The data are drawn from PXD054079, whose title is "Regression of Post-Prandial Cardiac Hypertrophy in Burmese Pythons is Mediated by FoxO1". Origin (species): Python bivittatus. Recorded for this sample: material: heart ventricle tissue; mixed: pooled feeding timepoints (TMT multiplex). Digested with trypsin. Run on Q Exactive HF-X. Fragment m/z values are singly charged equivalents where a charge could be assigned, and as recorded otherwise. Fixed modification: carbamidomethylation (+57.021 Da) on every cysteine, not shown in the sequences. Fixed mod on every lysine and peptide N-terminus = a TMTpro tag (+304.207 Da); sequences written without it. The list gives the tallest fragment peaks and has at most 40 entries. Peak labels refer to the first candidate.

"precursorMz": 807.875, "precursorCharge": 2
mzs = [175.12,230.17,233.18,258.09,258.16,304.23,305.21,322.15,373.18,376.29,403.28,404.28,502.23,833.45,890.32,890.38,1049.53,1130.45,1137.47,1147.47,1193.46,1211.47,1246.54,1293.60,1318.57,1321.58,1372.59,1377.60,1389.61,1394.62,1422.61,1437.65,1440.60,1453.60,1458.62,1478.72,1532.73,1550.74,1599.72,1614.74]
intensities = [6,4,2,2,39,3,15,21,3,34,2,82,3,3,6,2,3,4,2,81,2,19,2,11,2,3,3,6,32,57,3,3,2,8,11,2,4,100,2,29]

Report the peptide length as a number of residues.
11 residues long.

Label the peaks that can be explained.
y1 +R (175.12), y2 +M(ox) (322.15), y10 (1211.47), b1 +V (404.28), b5 (833.45), b7 +SE (1049.53), b9 +ED (1293.60), y2-CH4SO (258.16), y3-CH4SO (373.18), y4-CH4SO (502.23), y8-CH4SO (890.38), y10-CH4SO (1147.47), y10-H2O (1193.46), b10-H2O (1422.61), a1 (376.29), precursor (1614.74), cleaved tag (305.21)

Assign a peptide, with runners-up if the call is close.
VPCTASEEDM(ox)R
Reliability: almost certain
Alternatives: n/a